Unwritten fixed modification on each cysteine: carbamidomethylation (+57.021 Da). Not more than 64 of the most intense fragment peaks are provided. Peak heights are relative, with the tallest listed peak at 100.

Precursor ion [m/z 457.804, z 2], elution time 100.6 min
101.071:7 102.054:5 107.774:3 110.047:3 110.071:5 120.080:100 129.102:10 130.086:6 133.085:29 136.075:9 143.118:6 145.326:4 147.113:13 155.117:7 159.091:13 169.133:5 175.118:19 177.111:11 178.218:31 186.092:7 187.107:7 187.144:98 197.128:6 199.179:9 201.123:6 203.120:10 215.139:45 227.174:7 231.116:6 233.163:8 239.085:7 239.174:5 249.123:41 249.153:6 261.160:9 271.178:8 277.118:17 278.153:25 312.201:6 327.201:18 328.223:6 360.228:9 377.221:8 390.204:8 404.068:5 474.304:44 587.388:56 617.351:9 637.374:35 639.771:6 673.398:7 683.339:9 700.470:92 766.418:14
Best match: TLLLSVLR
How sure: firm, 99%
Modified residues: none
Backbone bonds with an ion: 4 of 7
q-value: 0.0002
From protein: Cullin-9 (CUL9, Q8IWT3)
Location: 1010-1017
Precursor neutral mass: 913.593 Da
Peak labels: 187.144 = a2+; 700.470 = y6+; 587.388 = y5+; 215.139 = b2+; 474.304 = y4+; 175.118 = y1+; 271.178 = y2-NH3+; 328.223 = b3+; 197.128 = b2-H2O+
Another precursor seems to contribute: FELFVMK [z=2] - 147.113 = y1+; 277.118 = b2+; 278.153 = y2+; 377.221 = y3+; 390.204 = b3+; 637.374 = y5+; 766.418 = y6+

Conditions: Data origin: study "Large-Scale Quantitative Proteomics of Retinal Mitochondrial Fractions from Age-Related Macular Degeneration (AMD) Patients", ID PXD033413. Species of origin: Homo sapiens. Conditions of this sample: material: retinal pigment epithelium, organelle-enriched fraction; clinical group: early AMD (Minnesota Grading System stage 2). The peptides result from digestion with trypsin. The mass spectrometer used for acquisition was Orbitrap Fusion Lumos.